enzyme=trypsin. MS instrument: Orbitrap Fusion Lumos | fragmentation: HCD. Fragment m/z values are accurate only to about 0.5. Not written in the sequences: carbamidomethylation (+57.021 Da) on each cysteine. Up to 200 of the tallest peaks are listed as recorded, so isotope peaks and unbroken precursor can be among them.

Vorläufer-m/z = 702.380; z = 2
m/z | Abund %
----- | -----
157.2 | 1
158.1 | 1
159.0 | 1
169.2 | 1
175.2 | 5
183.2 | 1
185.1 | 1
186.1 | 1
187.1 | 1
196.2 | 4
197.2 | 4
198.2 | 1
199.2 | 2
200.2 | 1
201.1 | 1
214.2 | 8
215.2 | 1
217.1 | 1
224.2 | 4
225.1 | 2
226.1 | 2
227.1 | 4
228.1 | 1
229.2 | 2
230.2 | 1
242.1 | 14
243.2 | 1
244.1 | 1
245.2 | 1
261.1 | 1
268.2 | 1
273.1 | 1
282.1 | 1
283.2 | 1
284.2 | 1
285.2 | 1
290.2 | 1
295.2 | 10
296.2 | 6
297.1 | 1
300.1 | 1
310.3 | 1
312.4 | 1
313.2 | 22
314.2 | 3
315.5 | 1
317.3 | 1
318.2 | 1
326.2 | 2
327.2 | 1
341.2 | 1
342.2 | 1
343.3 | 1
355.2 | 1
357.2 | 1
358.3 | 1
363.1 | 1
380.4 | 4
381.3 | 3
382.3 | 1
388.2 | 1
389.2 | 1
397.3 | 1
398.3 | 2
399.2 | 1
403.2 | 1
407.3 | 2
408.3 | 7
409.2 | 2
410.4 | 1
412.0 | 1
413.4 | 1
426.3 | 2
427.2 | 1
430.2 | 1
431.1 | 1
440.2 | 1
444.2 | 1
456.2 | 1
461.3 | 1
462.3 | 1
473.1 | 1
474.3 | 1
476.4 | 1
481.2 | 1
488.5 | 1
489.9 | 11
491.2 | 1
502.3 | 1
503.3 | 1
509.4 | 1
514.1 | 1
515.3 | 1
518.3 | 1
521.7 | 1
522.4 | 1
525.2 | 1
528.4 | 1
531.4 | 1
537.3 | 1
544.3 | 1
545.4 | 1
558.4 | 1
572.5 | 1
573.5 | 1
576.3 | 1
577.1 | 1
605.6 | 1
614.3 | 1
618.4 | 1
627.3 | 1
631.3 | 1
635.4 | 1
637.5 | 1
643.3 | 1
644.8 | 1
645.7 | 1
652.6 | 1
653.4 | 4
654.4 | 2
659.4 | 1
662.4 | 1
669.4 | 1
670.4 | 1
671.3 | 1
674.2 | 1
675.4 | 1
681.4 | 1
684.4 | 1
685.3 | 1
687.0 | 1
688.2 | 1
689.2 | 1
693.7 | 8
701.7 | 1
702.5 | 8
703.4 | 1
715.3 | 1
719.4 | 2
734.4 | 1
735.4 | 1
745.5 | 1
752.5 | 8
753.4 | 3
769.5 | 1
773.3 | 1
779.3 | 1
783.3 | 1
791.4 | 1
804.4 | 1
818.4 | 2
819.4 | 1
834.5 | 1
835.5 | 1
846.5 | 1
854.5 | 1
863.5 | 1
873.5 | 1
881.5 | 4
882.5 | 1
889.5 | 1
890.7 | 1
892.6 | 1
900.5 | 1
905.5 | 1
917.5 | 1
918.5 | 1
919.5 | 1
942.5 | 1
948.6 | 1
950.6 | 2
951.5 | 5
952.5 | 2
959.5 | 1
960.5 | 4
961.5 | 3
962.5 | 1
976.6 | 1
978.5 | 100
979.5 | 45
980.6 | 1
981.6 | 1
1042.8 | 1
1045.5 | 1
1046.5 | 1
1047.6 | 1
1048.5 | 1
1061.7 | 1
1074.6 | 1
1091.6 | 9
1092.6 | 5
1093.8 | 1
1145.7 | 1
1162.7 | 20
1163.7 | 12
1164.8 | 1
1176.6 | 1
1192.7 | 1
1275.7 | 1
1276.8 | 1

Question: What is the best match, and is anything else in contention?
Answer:
#1 QLAIPEVYSLDR	99%

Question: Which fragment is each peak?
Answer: y1 at 175.2; a2 at 214.2; b2-H2O at 224.2; b2 at 242.1; b3-H2O at 295.2; b3 at 313.2; a4 at 398.3; b4-H2O at 408.3; b4 at 426.3; b4 M+1 at 427.2; y8++ at 489.9; y5 at 653.4; y5 M+1 at 654.4; y6 at 752.5; y6 M+1 at 753.4; y7 at 881.5; y7 M+1 at 882.5; y8-H2O at 960.5; y8 at 978.5; y8 M+1 at 979.5; y9 at 1091.6; y9 M+1 at 1092.6; y10 at 1162.7; y10 M+1 at 1163.7

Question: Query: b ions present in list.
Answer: b2, b3 and b4.